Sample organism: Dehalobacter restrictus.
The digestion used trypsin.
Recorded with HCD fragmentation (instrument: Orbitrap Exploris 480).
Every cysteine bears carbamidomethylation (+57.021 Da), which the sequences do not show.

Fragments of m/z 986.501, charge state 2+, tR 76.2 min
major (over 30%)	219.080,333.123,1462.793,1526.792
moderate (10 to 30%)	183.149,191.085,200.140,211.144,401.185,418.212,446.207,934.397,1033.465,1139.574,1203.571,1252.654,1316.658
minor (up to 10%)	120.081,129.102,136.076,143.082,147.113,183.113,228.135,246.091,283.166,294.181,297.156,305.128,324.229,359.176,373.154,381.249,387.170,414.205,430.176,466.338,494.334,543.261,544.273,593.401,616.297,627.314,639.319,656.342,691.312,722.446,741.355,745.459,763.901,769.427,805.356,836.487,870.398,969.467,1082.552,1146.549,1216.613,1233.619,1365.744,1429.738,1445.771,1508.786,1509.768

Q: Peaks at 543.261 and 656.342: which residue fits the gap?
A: Taking the difference yields 113.081, in agreement with leucine or isoleucine (L/I), residue mass 113.084.

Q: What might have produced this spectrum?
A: SMNIPILGLVENM[+15.9949]SYFK
Certainty: 0.99
Competing matches: none

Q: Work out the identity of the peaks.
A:
* 147.113 = y1 +K
* 294.181 = y2 +F
* 544.273 = y4 +SY
* 691.312 = y5 +M[+15.9949]
* 805.356 = y6 +N
* 934.397 = y7 +E
* 1033.465 = y8 +V
* 1146.549 = y9 +L
* 1203.571 = y10 +G
* 1316.658 = y11 +L
* 1429.738 = y12 +I
* 1526.792 = y13 +P
* 763.901 = y13 2+
* 219.080 = b2 +SM
* 333.123 = b3 +N
* 446.207 = b4 +I
* 543.261 = b5 +P
* 656.342 = b6 +I
* 769.427 = b7 +L
* 129.102 = y1-H2O
* 627.314 = y5-CH4SO
* 741.355 = y6-CH4SO
* 870.398 = y7-CH4SO
* 969.467 = y8-CH4SO
* 1082.552 = y9-CH4SO
* 1139.574 = y10-CH4SO
* 1252.654 = y11-CH4SO
* 1365.744 = y12-CH4SO
* 1462.793 = y13-CH4SO
* 1508.786 = y13-H2O
* 1509.768 = y13-NH3
* 639.319 = b6-NH3
* 191.085 = a2
* 305.128 = a3
* 418.212 = a4
* 183.149 = int(IP-CO)
* 200.140 = int(NI-CO)
* 211.144 = int(IP)
* 228.135 = int(NI)
* 246.091 = int(MN)
* 324.229 = int(IPI)
* 359.176 = int(MNI)
* 381.249 = int(PILG)
* 494.334 = int(PILGL)
* 593.401 = int(PILGLV)
* 120.081 = F immonium
* 136.076 = Y immonium

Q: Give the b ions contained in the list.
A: b2, b3, b4, b5, b6 and b7.

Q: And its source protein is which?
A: Iron-sulfur cluster carrier protein (GQ588_01685, A0A857DFI4), residues 195 to 211.

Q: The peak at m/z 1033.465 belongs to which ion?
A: The peak at m/z 1033.465 is y8: the last 8 residues (VENMSYFK), charge 1+.

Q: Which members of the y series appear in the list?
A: y1, y2, y4, y5, y6, y7, y8, y9, y10, y11, y12 and y13.